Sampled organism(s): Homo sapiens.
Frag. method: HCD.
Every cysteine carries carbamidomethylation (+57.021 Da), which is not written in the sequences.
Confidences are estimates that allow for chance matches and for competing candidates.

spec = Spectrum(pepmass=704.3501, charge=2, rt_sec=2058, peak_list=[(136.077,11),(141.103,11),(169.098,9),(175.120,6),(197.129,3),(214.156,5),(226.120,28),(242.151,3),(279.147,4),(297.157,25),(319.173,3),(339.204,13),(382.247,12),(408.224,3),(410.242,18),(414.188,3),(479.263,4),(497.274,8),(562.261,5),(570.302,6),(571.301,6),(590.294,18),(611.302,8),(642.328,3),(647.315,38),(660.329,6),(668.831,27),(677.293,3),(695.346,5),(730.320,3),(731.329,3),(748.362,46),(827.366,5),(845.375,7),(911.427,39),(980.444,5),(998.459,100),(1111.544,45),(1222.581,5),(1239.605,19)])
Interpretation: APQISYTGPSSSGR
P(correct): 99%
Not ruled out: -
Mods: none
Theoretical neutral mass: 1406.6790 Da
Error: +4.7 ppm
Protein's organism: Homo sapiens
Observed mass: 1406.686 Da
Peaks accounted for:
y(10) 998.459
y(8) 748.362
y(11) 1111.544
y(9) 911.427
y(7) 647.315
int. PQ 226.120
y(13) 2+ 668.831
b(3) 297.157
y(12) 1239.605
b(4) 410.242
y(6) 590.294
int. PQI 339.204
a(4) 382.247
a(2) 141.103
imm(Y) 136.077
b(2) 169.098
b(5) 497.274
y(12)-H2O 2+ 611.302
y(1) 175.120
int. QI-CO 214.156
y(10)-H2O 980.444
parent-H2O 2+ 695.346
y(12)-NH3 1222.581
b(3)-H2O 279.147
b(5)-H2O 479.263
y(3) 319.173
y(8)-NH3 731.329
b(6)-H2O 642.328
int. QI 242.151